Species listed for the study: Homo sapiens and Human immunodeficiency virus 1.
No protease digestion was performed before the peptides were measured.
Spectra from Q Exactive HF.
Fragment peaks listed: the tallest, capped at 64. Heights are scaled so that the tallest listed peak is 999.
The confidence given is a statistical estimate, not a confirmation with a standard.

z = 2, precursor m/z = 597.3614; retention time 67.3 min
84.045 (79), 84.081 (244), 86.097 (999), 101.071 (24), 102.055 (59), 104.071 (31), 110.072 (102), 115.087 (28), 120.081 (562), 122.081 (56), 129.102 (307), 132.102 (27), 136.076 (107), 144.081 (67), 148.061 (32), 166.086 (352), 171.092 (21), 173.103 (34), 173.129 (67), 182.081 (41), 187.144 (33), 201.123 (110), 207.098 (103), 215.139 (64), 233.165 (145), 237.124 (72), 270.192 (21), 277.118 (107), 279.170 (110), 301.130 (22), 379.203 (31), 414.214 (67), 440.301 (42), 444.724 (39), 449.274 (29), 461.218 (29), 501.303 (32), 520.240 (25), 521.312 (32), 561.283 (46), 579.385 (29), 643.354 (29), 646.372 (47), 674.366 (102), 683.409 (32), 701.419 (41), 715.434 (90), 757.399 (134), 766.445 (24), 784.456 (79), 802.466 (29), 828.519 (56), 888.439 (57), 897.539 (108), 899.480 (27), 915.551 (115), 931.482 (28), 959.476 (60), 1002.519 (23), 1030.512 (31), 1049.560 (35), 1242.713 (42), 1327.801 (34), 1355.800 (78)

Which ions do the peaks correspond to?
* 166.086 = y1
* 279.170 = y2
* 215.139 = b2
* 715.434 = b7
* 828.519 = b8
* 915.551 = b9
* 897.539 = b9-H2O
* 449.274 = b9-H2O²⁺
* 187.144 = a2
* 173.129 = internal IS-CO
* 201.123 = internal IS
* 84.081 = imm K-NH3
* 86.097 = imm L/I
* 120.081 = imm F

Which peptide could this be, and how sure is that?
* ITIKSTAISLF 0.99

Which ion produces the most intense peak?
At m/z 86.097: imm L/I, corresponding to the immonium ion of leucine or isoleucine.

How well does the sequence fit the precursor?
The computed m/z is 597.3606; the error is therefore +1.3 ppm.

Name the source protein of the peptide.
Elongation factor 2 (EEF2, P13639, Homo sapiens), residues 68 to 78.

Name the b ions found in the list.
b2, b7, b8 and b9.